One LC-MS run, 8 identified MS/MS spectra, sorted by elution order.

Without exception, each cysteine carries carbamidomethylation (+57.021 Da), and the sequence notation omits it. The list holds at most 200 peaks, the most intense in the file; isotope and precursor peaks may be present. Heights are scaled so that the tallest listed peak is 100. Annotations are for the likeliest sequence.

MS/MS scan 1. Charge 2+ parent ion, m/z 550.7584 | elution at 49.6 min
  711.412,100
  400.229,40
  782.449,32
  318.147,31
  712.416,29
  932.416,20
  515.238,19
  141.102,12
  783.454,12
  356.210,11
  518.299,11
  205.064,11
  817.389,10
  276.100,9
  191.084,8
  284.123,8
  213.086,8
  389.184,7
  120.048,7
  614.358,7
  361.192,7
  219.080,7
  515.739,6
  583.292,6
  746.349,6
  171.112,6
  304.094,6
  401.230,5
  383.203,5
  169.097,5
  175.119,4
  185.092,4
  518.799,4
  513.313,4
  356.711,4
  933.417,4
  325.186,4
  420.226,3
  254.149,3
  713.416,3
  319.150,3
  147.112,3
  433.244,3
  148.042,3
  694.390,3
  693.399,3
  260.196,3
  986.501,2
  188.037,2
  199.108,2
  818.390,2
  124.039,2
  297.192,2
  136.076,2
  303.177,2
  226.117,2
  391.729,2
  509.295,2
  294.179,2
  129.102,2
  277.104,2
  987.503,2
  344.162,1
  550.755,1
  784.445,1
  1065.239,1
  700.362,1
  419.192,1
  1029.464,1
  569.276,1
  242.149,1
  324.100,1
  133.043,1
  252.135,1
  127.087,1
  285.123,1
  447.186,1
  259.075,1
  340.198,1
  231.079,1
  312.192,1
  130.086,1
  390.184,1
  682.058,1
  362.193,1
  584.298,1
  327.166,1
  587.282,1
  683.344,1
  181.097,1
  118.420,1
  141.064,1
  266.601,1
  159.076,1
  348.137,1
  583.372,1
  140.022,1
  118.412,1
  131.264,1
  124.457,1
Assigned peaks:
mz,ion
147.112,y1 +K
260.196,y2 +L
420.226,y3 +C
583.292,y4 +Y
746.349,y5 +Y
817.389,y6 +A
932.416,y7 +D
1029.464,y8 +P
515.238,y8(2+)
169.097,b2 +AP
284.123,b3 +D
129.102,y1-H2O
130.086,y1-NH3
141.102,a2
550.755,p(2+)
447.186,int PDAY
133.043,immonium C(cam)
136.076,immonium Y
515.739,y8(2+) iso1
584.298,y4 iso1
818.390,y6 iso1
933.417,y7 iso1
Call: APDAYYCLK (high, 99%)

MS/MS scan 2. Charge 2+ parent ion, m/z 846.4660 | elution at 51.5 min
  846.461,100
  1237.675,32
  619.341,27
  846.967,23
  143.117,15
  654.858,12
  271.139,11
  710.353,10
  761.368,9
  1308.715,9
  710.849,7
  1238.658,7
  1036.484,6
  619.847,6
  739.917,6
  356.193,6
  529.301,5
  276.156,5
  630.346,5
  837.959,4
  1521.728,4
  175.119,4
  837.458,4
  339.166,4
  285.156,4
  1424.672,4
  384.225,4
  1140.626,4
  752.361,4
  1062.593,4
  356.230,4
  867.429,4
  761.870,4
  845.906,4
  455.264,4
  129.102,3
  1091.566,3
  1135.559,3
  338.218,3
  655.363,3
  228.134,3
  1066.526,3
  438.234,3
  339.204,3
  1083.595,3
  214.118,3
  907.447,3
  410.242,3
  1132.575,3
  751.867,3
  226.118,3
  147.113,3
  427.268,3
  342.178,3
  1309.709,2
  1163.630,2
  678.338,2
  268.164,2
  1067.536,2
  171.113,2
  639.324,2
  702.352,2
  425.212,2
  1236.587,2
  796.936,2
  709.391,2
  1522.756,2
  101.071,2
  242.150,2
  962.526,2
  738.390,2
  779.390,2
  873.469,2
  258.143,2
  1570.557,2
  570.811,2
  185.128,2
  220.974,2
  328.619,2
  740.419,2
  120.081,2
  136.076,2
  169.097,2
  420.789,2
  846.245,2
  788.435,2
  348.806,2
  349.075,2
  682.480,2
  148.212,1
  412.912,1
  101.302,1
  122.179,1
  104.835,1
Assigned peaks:
mz,ion
147.113,y1 +K
276.156,y2 +E
529.301,y5 +PGV
630.346,y6 +T
873.469,y8 +KD
1083.595,y10 +PI
1140.626,y11 +G
570.811,y11(2+)
1237.675,y12 +P
619.341,y12(2+)
1308.715,y13 +A
654.858,y13(2+)
739.917,y15(2+) +GI
796.936,y16(2+) +N
214.118,b2 +VN
271.139,b3 +G
384.225,b4 +I
455.264,b5 +A
1062.593,b11
1163.630,b12 +T
129.102,y1-H2O
258.143,y2-H2O
788.435,y16-NH3(2+)
438.234,b5-NH3
356.230,a4
427.268,a5
837.458,p-H2O(2+)
143.117,int GI-CO
169.097,int AP
171.113,int GI
185.128,int IA
226.118,int APG
242.150,int GIA
268.164,int GPI
285.156,int NGI
339.204,int GIAP
356.193,int NGIA
619.847,y12(2+) iso1
655.363,y13(2+) iso1
740.419,y15(2+) iso1
837.959,p-H2O(2+) iso1
1309.709,y13 iso1
Call: VNGIAPGPIKDTPGVEK (fairly high, 90%)

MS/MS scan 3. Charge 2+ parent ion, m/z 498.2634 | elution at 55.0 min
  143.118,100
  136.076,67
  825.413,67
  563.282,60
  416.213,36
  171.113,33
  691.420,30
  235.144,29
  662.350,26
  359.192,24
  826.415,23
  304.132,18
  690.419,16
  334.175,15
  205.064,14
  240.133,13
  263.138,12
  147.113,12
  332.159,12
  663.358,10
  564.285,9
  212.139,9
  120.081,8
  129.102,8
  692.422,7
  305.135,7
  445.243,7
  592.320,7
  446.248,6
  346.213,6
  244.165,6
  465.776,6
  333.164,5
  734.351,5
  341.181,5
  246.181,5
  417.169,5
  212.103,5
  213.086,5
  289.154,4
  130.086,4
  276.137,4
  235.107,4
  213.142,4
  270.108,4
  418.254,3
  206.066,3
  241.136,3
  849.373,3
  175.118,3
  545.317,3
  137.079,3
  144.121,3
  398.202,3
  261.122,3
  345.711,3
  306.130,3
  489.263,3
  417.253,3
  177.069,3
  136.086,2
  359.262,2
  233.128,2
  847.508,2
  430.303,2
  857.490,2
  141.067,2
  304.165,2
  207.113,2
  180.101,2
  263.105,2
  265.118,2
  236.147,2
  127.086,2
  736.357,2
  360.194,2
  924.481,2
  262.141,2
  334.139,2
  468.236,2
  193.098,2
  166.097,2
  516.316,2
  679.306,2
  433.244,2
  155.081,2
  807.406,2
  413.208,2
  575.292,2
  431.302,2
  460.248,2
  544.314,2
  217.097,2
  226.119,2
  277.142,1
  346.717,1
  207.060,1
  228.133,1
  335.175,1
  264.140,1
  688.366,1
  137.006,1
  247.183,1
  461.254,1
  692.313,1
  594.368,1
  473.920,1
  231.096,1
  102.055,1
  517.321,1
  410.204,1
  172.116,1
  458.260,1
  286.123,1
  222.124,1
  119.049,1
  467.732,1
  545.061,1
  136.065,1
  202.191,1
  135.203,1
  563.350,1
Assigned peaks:
mz,ion
147.113,y1 +K
262.141,y2 +D
359.192,y3 +P
416.213,y4 +G
563.282,y5 +F
662.350,y6 +V
825.413,y7 +Y
413.208,y7(2+)
924.481,y8 +V
171.113,b2 +AV
334.175,b3 +Y
433.244,b4 +V
129.102,y1-H2O
130.086,y1-NH3
341.181,y3-H2O
398.202,y4-H2O
807.406,y7-H2O
143.118,a2
489.263,p-H2O(2+)
127.086,int GP-CO
155.081,int GP
213.086,int PD
235.144,int VY-CO
263.138,int VY
270.108,int GPD
304.165,int VFG
410.204,int YVF
120.081,immonium F
136.076,immonium Y
137.079,immonium Y iso1
144.121,a2 iso1
172.116,b2 iso1
236.147,int VY-CO iso1
264.140,int VY iso1
335.175,b3 iso1
360.194,y3 iso1
564.285,y5 iso1
663.358,y6 iso1
826.415,y7 iso1
Call: AVYVFGPDK (high, 99%)

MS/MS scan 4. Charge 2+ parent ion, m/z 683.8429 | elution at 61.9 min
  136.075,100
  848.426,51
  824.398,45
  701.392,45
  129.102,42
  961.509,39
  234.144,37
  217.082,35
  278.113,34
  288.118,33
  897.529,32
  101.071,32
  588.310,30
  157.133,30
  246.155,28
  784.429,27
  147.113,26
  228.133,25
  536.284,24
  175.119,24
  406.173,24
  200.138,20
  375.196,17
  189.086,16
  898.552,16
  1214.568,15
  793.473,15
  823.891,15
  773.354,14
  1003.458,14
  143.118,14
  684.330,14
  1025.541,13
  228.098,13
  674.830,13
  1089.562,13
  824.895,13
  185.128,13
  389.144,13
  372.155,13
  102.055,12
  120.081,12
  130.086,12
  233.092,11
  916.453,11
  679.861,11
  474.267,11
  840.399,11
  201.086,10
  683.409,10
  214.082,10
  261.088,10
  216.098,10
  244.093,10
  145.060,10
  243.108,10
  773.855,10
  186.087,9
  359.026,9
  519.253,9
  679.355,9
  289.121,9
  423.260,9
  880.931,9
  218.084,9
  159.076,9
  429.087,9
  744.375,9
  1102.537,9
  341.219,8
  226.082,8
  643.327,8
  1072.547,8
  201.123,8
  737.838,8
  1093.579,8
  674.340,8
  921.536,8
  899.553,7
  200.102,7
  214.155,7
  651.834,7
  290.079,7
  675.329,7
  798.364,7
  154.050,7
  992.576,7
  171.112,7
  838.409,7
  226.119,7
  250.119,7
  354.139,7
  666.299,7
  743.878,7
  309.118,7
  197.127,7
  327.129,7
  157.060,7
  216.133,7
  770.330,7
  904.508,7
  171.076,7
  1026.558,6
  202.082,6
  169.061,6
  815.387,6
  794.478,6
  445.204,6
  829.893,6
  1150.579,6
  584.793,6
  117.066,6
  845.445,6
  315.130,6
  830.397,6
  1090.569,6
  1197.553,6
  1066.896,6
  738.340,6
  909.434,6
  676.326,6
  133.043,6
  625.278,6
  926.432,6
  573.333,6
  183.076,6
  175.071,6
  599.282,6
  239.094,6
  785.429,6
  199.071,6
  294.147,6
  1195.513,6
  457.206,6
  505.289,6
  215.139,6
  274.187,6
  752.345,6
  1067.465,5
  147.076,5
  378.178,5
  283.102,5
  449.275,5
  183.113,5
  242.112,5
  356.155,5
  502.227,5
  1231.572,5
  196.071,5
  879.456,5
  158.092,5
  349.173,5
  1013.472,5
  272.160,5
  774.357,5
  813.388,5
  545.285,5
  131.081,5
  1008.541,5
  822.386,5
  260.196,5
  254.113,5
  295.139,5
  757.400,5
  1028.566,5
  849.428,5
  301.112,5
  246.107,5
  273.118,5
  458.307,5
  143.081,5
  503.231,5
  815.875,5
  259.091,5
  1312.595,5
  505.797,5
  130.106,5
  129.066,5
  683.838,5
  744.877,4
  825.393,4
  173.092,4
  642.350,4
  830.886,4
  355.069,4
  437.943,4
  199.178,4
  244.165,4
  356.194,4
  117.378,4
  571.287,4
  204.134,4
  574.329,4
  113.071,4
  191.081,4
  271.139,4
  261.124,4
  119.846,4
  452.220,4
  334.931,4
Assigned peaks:
mz,ion
175.119,y1 +R
246.155,y2 +A
375.196,y3 +E
474.267,y4 +V
588.310,y5 +N
701.392,y6 +L
848.426,y7 +M[Oxidation]
961.509,y8 +L
1089.562,y9 +Q
545.285,y9(2+)
278.113,b2 +YN
406.173,b3 +Q
519.253,b4 +L
666.299,b5 +M[Oxidation]
158.092,y1-NH3
571.287,y5-NH3
784.429,y7-CH4SO
1072.547,y9-NH3
536.284,y9-H2O(2+)
261.088,b2-NH3
389.144,b3-NH3
502.227,b4-NH3
250.119,a2
378.178,a3
674.830,p-H2O(2+)
683.838,p(2+)
356.194,int NQL
101.071,immonium Q
102.055,immonium E
136.075,immonium Y
675.329,p-H2O(2+) iso1
785.429,y7-CH4SO iso1
849.428,y7 iso1
1090.569,y9 iso1
Call: YNQLM[Oxidation]LNVEAR (high, 99%)

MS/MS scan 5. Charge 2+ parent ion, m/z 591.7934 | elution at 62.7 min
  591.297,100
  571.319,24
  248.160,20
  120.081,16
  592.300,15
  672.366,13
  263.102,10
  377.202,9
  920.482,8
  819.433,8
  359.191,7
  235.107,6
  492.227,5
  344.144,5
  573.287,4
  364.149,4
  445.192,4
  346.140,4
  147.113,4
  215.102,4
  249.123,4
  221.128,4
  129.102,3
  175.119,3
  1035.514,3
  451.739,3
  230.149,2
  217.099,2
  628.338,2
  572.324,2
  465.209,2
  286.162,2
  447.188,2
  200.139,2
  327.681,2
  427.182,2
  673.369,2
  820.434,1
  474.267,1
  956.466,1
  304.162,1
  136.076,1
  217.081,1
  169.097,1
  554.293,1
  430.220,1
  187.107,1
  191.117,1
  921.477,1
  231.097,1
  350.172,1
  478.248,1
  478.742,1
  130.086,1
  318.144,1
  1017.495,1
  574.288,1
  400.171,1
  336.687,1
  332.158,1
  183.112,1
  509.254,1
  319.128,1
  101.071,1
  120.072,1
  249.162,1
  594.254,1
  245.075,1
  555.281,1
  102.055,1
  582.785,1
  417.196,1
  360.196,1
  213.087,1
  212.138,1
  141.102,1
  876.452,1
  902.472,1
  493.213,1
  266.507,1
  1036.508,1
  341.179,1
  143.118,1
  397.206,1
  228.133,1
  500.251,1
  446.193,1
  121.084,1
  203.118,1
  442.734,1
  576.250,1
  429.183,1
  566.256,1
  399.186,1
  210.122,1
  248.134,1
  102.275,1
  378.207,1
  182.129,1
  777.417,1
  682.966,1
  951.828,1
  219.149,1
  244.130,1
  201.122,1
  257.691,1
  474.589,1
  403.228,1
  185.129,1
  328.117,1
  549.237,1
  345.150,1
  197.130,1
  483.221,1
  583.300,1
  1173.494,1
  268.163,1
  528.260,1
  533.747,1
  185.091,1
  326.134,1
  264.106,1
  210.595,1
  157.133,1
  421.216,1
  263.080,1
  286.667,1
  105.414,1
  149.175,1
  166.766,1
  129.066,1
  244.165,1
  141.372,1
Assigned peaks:
mz,ion
175.119,y1 +R
304.162,y2 +E
403.228,y3 +V
474.267,y4 +A
571.319,y5 +P
286.162,y5(2+)
672.366,y6 +T
336.687,y6(2+)
819.433,y7 +F
920.482,y8 +T
1035.514,y9 +D
263.102,b2 +FD
364.149,b3 +T
554.293,y5-NH3
327.681,y6-H2O(2+)
902.472,y8-H2O
451.739,y8-H2O(2+)
1017.495,y9-H2O
509.254,y9-H2O(2+)
346.140,b3-H2O
594.254,b5-H2O
235.107,a2
582.785,p-H2O(2+)
141.102,int PA-CO
169.097,int PA
217.081,int DT
221.128,int TF-CO
249.123,int TF
268.163,int PAV
332.158,int TFT-H2O
350.172,int TFT
397.206,int PAVE
102.055,immonium E
120.081,immonium F
121.084,immonium F iso1
264.106,b2 iso1
286.667,y5(2+) iso1
572.324,y5 iso1
673.369,y6 iso1
820.434,y7 iso1
Call: FDTFTPAVER (high, 99%)

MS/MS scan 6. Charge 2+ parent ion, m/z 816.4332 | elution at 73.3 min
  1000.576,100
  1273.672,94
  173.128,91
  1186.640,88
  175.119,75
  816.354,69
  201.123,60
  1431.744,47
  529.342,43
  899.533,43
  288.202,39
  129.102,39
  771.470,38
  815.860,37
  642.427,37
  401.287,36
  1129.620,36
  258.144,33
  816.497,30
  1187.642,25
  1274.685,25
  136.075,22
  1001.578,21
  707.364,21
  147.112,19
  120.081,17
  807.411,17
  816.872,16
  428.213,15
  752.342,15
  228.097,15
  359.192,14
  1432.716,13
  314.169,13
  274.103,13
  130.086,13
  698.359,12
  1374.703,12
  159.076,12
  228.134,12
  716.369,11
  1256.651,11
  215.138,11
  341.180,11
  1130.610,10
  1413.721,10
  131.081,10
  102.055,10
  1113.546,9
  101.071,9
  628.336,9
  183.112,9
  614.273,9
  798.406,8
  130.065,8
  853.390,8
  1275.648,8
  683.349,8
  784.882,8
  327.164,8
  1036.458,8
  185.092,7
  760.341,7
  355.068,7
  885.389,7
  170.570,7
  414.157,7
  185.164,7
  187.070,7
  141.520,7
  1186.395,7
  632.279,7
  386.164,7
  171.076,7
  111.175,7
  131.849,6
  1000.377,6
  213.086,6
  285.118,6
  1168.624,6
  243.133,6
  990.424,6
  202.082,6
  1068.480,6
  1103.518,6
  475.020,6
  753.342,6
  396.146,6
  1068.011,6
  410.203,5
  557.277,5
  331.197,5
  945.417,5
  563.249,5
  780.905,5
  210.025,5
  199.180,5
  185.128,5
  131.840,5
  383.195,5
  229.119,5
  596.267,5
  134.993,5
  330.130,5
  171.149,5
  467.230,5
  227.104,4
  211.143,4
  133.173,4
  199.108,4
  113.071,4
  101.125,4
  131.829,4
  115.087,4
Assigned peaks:
mz,ion
175.119,y1 +R
288.202,y2 +I
401.287,y3 +I
529.342,y4 +Q
642.427,y5 +L
771.470,y6 +E
899.533,y7 +Q
1000.576,y8 +T
1129.620,y9 +E
1186.640,y10 +G
1273.672,y11 +S
1431.744,y13 +GT
716.369,y13(2+)
201.123,b2 +SL
258.144,b3 +G
359.192,b4 +T
1103.518,b11
1168.624,y10-H2O
1256.651,y11-NH3
628.336,y11-H2O(2+)
1413.721,y13-H2O
707.364,y13-H2O(2+)
183.112,b2-H2O
341.180,b4-H2O
428.213,b5-H2O
614.273,b7-H2O
173.128,a2
331.197,a4
131.081,int GT-CO
159.076,int GT
187.070,int GE
215.138,int EL-CO
243.133,int EL
274.103,int SGE
101.071,immonium Q
102.055,immonium E
1001.578,y8 iso1
1187.642,y10 iso1
1274.685,y11 iso1
Call: SLGTSGETQELQIIR (high, 99%)

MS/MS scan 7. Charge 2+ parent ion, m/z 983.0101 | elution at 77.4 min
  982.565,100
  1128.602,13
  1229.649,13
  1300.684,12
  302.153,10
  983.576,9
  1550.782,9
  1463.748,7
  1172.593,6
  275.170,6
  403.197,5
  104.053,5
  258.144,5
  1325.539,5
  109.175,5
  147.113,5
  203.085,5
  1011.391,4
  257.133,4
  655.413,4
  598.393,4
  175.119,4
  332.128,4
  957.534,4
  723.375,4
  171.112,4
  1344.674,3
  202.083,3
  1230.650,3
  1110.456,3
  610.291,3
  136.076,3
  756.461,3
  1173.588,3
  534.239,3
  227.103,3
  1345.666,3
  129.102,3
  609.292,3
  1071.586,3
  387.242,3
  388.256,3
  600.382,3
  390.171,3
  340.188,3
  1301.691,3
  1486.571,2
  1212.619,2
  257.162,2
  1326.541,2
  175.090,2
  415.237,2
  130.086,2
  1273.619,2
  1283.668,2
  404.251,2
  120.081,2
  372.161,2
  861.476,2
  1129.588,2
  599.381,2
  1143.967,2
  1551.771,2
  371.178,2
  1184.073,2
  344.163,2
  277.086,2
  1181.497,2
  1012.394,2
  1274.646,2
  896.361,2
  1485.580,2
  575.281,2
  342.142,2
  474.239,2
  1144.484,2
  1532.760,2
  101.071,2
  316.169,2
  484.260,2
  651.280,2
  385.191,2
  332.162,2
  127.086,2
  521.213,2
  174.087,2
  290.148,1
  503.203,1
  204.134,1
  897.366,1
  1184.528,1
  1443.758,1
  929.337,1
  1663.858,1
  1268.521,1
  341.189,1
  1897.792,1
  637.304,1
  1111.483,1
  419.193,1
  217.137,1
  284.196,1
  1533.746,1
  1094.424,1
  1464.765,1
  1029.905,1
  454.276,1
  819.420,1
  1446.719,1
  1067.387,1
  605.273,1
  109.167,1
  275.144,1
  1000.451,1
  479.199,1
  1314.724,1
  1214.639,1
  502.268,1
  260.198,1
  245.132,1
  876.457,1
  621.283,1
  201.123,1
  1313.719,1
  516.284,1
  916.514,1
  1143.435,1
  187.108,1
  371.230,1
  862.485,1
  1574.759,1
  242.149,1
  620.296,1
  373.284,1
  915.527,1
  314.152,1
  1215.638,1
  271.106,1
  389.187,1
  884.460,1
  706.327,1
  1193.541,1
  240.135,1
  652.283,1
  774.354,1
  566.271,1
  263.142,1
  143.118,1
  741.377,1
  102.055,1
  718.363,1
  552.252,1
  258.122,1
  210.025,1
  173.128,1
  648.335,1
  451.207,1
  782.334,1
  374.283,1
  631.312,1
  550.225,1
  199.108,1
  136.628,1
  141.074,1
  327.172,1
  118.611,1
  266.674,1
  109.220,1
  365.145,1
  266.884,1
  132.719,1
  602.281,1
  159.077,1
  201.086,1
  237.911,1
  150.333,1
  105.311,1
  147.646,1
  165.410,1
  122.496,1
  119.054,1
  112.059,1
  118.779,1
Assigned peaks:
mz,ion
147.113,y1 +K
275.170,y2 +Q
388.256,y3 +I
598.393,y5 +PL
655.413,y6 +G
756.461,y7 +T
957.534,y9 +SN
1071.586,y10 +N
1128.602,y11 +G
1229.649,y12 +T
1300.684,y13 +A
1463.748,y14 +Y
1550.782,y15 +S
1663.858,y16 +L
171.112,b2 +VA
302.153,b3 +M
415.237,b4 +L
502.268,b5 +S
129.102,y1-H2O
130.086,y1-NH3
257.162,y2-H2O
258.144,y2-NH3
371.230,y3-NH3
1212.619,y12-NH3
1283.668,y13-NH3
1446.719,y14-NH3
723.375,y14-H2O(2+)
1532.760,y15-H2O
484.260,b5-H2O
718.363,b7-H2O
143.118,a2
387.242,a4
159.077,int TG
173.128,int LS-CO
174.087,int NS-CO
175.090,int AM-CO
201.123,int LS
202.083,int NS
203.085,int AM
217.137,int ML-CO
242.149,int IQ
245.132,int ML
314.152,int MLS-H2O
316.169,int AML
332.162,int MLS
101.071,immonium Q
104.053,immonium M
136.076,immonium Y
1230.650,y12 iso1
1301.691,y13 iso1
Call: VAMLSYATGNSNTGPLIQK (high, 99%)
Apparently also in the isolation window: EM[Oxidation]IMVATPGSVTEAELNR (2+, m/z 982.48): y1 175.119, b2 277.086, b3 390.171, b4 521.213, y11 1172.593, y13 1344.674

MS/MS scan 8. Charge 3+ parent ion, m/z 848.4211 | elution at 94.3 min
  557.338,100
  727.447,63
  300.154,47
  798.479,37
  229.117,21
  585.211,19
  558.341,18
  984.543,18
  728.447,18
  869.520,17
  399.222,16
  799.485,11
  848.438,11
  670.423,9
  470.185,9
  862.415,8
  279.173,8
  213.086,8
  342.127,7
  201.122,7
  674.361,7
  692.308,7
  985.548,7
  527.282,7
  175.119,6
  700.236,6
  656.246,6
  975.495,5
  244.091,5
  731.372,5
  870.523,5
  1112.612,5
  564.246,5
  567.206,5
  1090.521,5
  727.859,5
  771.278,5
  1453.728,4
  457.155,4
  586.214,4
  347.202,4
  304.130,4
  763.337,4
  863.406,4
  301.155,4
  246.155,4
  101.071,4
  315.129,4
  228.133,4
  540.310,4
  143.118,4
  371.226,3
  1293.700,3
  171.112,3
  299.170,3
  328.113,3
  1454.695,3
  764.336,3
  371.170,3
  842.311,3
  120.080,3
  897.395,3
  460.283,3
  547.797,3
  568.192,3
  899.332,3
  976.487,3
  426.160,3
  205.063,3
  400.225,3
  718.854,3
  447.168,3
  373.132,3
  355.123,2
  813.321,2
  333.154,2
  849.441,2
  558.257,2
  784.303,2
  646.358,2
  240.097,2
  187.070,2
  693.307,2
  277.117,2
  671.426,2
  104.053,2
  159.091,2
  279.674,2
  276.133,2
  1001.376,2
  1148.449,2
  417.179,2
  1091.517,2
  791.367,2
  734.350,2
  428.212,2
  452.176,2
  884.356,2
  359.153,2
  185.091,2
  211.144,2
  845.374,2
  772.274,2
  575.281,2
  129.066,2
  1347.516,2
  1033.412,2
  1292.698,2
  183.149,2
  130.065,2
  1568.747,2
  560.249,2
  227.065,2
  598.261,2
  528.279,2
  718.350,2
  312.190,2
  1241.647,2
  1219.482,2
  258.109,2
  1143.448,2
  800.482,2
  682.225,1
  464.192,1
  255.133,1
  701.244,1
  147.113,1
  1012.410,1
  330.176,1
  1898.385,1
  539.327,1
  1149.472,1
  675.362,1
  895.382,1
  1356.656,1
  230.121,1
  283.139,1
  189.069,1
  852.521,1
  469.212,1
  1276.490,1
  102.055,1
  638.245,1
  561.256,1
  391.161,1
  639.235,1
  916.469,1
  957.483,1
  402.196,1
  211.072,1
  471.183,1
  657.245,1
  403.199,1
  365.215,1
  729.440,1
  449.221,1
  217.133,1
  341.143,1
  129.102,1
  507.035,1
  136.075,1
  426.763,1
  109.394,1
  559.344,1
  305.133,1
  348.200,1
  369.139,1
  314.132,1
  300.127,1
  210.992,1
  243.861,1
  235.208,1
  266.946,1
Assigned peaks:
mz,ion
175.119,y1 +R
246.155,y2 +A
347.202,y3 +T
460.283,y4 +L
557.338,y5 +P
279.173,y5(2+)
670.423,y6 +I
727.447,y7 +G
798.479,y8 +A
869.520,y9 +A
984.543,y10 +D
1112.612,y11 +Q
1241.647,y12 +E
1356.656,y13 +D
1453.728,y14 +P
1568.747,y15 +D
229.117,b2 +DL
300.154,b3 +A
399.222,b4 +V
527.282,b5 +Q
731.372,b7 +FG
862.415,b8 +M
975.495,b9 +L
1090.521,b10 +D
330.176,y3-NH3
539.327,y5-H2O
540.310,y5-NH3
547.797,y11-H2O(2+)
718.350,y14-H2O(2+)
718.854,y14-NH3(2+)
845.374,b8-NH3
957.483,b9-H2O
201.122,a2
371.226,a4
129.066,int AG
143.118,int AV-CO
171.112,int AV
183.149,int IP-CO
185.091,int DP-CO
187.070,int DA
189.069,int GM
211.144,int IP
213.086,int DP
228.133,int VQ
240.097,int EQ-H2O
244.091,int QD
258.109,int EQ
276.133,int QF
299.170,int AVQ
312.190,int PLT
315.129,int QDA
328.113,int DPD
333.154,int QFG
342.127,int PDE
355.123,int DEQ-H2O
373.132,int DEQ
417.179,int GMLD
449.221,int FGML
457.155,int DPDE
464.192,int QFGM
470.185,int PDEQ
585.211,int PDEQD
656.246,int PDEQDA
101.071,immonium Q
102.055,immonium E
104.053,immonium M
120.080,immonium F
230.121,b2 iso1
279.674,y5(2+) iso1
301.155,b3 iso1
400.225,b4 iso1
558.341,y5 iso1
559.344,y5 iso2
586.214,int PDEQD iso1
657.245,int PDEQDA iso1
671.426,y6 iso1
728.447,y7 iso1
799.485,y8 iso1
800.482,y8 iso2
870.523,y9 iso1
985.548,y10 iso1
1091.517,b10 iso1
Call: DLAVQFGMLDPDEQDAAGIPLTAR (high, 99%)

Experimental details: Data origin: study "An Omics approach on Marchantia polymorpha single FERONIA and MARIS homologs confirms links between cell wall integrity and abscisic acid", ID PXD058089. The sample analysed here came from Marchantia polymorpha. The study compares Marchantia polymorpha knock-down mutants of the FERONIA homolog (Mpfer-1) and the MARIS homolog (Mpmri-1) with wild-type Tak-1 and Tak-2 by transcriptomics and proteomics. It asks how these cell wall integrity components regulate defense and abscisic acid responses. The sample: run type: fraction series; material: thallus with rhizoids; pooled conditions: Tak-1, Tak-2, Mpfer-1, Mpmri-1; extract: strong cation exchange fractionation; fraction: SCX fraction 5. Peptides were generated by digestion with trypsin. Note that the data were acquired on Q Exactive Plus with HCD fragmentation.